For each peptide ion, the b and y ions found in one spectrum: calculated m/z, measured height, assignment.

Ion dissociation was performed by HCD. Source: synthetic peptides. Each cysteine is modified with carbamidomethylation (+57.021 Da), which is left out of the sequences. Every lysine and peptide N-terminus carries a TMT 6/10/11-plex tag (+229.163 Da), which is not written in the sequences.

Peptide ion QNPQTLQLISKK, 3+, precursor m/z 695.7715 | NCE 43
	peak 358.229 7598 "b1"
	peak 367.270 200 "y2(2+)"
	peak 376.276 4099 "y1"
	peak 410.786 800 "y3(2+)"
	peak 467.328 700 "y4(2+)"
	peak 472.272 10000 "b2"
	peak 523.871 600 "y5(2+)"
	peak 569.324 800 "b3"
	peak 587.900 400 "y6(2+)"
	peak 644.442 300 "y7(2+)"
	peak 694.966 200 "y8(2+)"
	peak 697.383 1899 "b4"
	peak 733.534 700 "y2"
	peak 798.431 1600 "b5"
	peak 807.521 300 "y10(2+)"
	peak 820.566 2300 "y3"
	peak 864.543 200 "y11(2+)"
	peak 911.515 800 "b6"
	peak 933.650 1200 "y4"
	peak 1039.573 700 "b7"
	peak 1046.734 700 "y5"
	peak 1152.657 300 "b8"
	peak 1174.792 500 "y6"
	peak 1287.876 200 "y7"

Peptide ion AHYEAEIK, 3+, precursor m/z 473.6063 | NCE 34
	peak 301.168 9502 "b3(2+)"
	peak 365.690 10000 "b4(2+)"
	peak 376.276 8398 "y1"
	peak 401.208 7500 "b5(2+)"
	peak 465.730 7002 "b6(2+)"
	peak 489.360 8301 "y2"
	peak 522.272 2800 "b7(2+)"
	peak 618.402 8901 "y3"
	peak 689.440 5000 "y4"
	peak 730.372 100 "b4"
	peak 818.482 3201 "y5"
	peak 930.452 100 "b6"

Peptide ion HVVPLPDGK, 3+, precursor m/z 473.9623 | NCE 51
	peak 184.118 400 "b1(2+)"
	peak 233.652 100 "b2(2+)"
	peak 367.229 10000 "b1"
	peak 376.276 400 "y1"
	peak 433.297 2600 "y2"
	peak 466.298 4600 "b2"
	peak 548.324 1700 "y3"
	peak 565.366 1300 "b3"
	peak 645.377 500 "y4"

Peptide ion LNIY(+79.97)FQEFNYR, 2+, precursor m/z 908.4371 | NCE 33
	peak 175.119 5498 "y1"
	peak 338.182 2700 "y2"
	peak 343.254 10000 "b1"
	peak 452.225 2300 "y3"
	peak 457.297 7500 "b2"
	peak 570.381 4500 "b3"
	peak 599.294 6802 "y4"
	peak 728.336 1801 "y5"
	peak 813.411 4299 "b4"
	peak 856.395 1300 "y6"
	peak 960.479 2400 "b5"
	peak 1003.463 2000 "y7"
	peak 1088.538 1899 "b6"
	peak 1217.581 3401 "b7"
	peak 1246.493 2800 "y8"
	peak 1359.577 2400 "y9"
	peak 1364.649 900 "b8"
	peak 1473.620 4399 "y10"
	peak 1478.692 1100 "b9"
	peak 1641.755 1801 "b10"

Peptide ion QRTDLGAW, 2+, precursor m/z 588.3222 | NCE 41
	peak 205.097 4199 "y1"
	peak 276.134 800 "y2"
	peak 358.229 1200 "b1"
	peak 365.706 10000 "b4(2+)"
	peak 422.248 600 "b5(2+)"
	peak 450.759 1899 "b6(2+)"
	peak 486.277 500 "b7(2+)"
	peak 514.330 200 "b2"
	peak 615.378 100 "b3"
	peak 730.405 1400 "b4"
	peak 818.416 300 "y7"
	peak 900.510 700 "b6"
	peak 971.547 200 "b7"

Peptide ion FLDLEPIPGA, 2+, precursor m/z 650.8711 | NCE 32
	peak 244.129 10000 "y3"
	peak 377.239 200 "b1"
	peak 490.323 300 "b2"
	peak 605.350 1300 "b3"
	peak 718.434 1000 "b4"
	peak 847.476 3999 "b5"
	peak 944.529 1899 "b6"
	peak 1057.613 3501 "b7"

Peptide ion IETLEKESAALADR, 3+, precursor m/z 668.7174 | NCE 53
	peak 175.119 10000 "y1"
	peak 290.146 500 "y2"
	peak 343.254 2800 "b1"
	peak 361.183 600 "y3"
	peak 472.297 3401 "b2"
	peak 474.267 200 "y4"
	peak 573.345 2400 "b3"
	peak 586.868 300 "b6(2+)"
	peak 616.341 600 "y6"
	peak 651.389 300 "b7(2+)"
	peak 686.429 600 "b4"
	peak 694.906 400 "b8(2+)"
	peak 703.373 700 "y7"
	peak 730.424 200 "b9(2+)"
	peak 815.471 700 "b5"

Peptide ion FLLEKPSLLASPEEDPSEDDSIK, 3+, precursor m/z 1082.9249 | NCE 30
	peak 376.276 1899 "y1"
	peak 377.239 500 "b1"
	peak 489.360 300 "y2"
	peak 490.323 400 "b2"
	peak 545.357 1500 "b5(2+)"
	peak 560.290 800 "y8(2+)"
	peak 576.392 2600 "y3"
	peak 603.407 400 "b3"
	peak 617.804 100 "y9(2+)"
	peak 637.400 400 "b7(2+)"
	peak 691.419 1200 "y4"
	peak 693.942 1899 "b8(2+)"
	peak 732.449 800 "b4"
	peak 750.484 3899 "b9(2+)"
	peak 786.002 5000 "b10(2+)"
	peak 795.373 2200 "y12(2+)"
	peak 806.446 800 "y5"
	peak 829.518 7998 "b11(2+)"
	peak 838.889 800 "y13(2+)"
	peak 935.488 500 "y6"
	peak 942.566 1600 "b13(2+)"
	peak 1007.087 1400 "b14(2+)"
	peak 1022.520 600 "y7"
	peak 1064.601 10000 "b15(2+)"
	peak 1079.534 500 "y18(2+)"
	peak 1089.707 1000 "b5"
	peak 1113.127 200 "b16(2+)"
	peak 1119.573 8398 "y8"
	peak 1156.643 300 "b17(2+)"
	peak 1221.164 200 "b18(2+)"
	peak 1234.600 1300 "y9"
	peak 1258.163 500 "y19(2+)"
	peak 1273.792 200 "b7"
	peak 1278.678 700 "b19(2+)"
	peak 1322.684 300 "y20(2+)"
	peak 1336.191 800 "b20(2+)"
	peak 1363.643 600 "y10"
	peak 1379.226 400 "y21(2+)"
	peak 1379.707 600 "b21(2+)"
	peak 1386.876 300 "b8"
	peak 1435.768 400 "y22(2+)"
	peak 1436.249 500 "b22(2+)"
	peak 1492.685 400 "y11"
	peak 1499.960 400 "b9"
	peak 1570.997 700 "b10"
	peak 1589.738 2300 "y12"
	peak 1658.029 900 "b11"
	peak 1676.770 800 "y13"
	peak 1747.807 600 "y14"
	peak 1860.891 100 "y15"

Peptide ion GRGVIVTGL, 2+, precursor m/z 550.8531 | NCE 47
	peak 132.102 8750 "y1"
	peak 189.123 9688 "y2"
	peak 287.192 1250 "b1"
	peak 290.171 2188 "y3"
	peak 300.195 10000 "b4(2+)"
	peak 356.737 10000 "b5(2+)"
	peak 406.271 3750 "b6(2+)"
	peak 443.293 3438 "b2"
	peak 456.795 1250 "b7(2+)"
	peak 485.306 1250 "b8(2+)"
	peak 500.314 2188 "b3"
	peak 599.383 7188 "b4"
	peak 712.467 7188 "b5"
	peak 811.535 1250 "b6"
	peak 912.583 312 "b7"

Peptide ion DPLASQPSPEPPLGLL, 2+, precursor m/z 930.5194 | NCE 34
	peak 345.197 2800 "b1"
	peak 442.250 200 "b2"
	peak 512.344 800 "y5"
	peak 555.334 1300 "b3"
	peak 609.397 10000 "y6"
	peak 626.371 1801 "b4"
	peak 713.403 1600 "b5"
	peak 835.492 500 "y8"
	peak 841.462 4500 "b6"
	peak 938.514 300 "b7"
	peak 1019.577 400 "y10"
	peak 1025.547 1600 "b8"
	peak 1251.642 2700 "b10"